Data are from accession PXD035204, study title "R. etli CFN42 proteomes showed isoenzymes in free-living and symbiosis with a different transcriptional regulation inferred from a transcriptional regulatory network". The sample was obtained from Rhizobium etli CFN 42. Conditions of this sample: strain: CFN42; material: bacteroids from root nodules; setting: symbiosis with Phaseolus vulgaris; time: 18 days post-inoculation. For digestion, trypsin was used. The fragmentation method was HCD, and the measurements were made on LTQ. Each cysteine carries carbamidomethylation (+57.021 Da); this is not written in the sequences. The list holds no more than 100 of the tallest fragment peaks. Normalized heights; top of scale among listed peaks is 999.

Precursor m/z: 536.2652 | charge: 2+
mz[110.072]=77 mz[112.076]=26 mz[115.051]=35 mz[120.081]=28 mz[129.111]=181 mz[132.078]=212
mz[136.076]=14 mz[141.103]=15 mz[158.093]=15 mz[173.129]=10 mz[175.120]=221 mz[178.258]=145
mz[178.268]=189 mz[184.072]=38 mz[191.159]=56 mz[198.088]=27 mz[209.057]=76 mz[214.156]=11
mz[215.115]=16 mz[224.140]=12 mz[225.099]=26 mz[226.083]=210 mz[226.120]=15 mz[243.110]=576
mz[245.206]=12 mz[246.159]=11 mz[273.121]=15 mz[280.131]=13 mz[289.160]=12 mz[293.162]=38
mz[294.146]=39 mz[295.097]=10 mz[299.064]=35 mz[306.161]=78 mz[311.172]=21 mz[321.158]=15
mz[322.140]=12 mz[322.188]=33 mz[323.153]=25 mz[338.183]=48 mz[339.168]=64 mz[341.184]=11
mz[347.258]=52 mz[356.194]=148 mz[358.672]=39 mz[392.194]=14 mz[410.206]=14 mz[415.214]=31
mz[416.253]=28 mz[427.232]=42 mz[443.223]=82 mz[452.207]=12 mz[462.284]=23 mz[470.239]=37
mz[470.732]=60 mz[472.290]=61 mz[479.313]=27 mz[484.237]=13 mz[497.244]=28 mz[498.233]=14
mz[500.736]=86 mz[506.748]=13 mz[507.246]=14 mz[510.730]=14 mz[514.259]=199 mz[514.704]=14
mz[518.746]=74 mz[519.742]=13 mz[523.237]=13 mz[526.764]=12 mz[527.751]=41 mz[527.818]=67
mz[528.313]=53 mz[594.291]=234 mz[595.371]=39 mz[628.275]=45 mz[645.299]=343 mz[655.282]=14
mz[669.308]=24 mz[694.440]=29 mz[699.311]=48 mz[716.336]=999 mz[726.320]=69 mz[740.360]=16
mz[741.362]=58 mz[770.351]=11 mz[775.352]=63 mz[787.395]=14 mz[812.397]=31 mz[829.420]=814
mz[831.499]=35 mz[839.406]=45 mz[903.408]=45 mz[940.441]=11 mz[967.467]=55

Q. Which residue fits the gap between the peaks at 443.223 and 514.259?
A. That is a gap of 71.036, so it matches alanine (A) (residue mass 71.037).

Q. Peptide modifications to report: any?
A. None to report.

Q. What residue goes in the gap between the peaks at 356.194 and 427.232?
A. The peaks are 71.038 apart, matching alanine (A) with residue mass 71.037.

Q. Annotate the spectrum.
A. 110.07 [H immonium]; 158.09 [y1-NH3]; 175.12 [y1]; 215.12 [a2]; 225.10 [b2-H2O]; 226.08 [b2-NH3]; 243.11 [b2]; 306.16 [y2]; 323.15 [y5 2+]; 338.18 [b3-H2O]; 339.17 [b3-NH3]; 356.19 [b3]; 358.67 [y6 2+]; 410.21 [b4-NH3]; 415.21 [y7 2+]; 427.23 [b4]; 443.22 [y3]; 470.73 [y8-NH3 2+]; 514.26 [y4]; 527.75 [parent-NH3 2+]; 628.28 [y5-NH3]; 645.30 [y5]; 699.31 [y6-NH3]; 716.34 [y6]; 812.40 [y7-NH3]; 829.42 [y7]

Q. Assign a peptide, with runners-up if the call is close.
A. NQIAMAHMR
Match confidence: 99%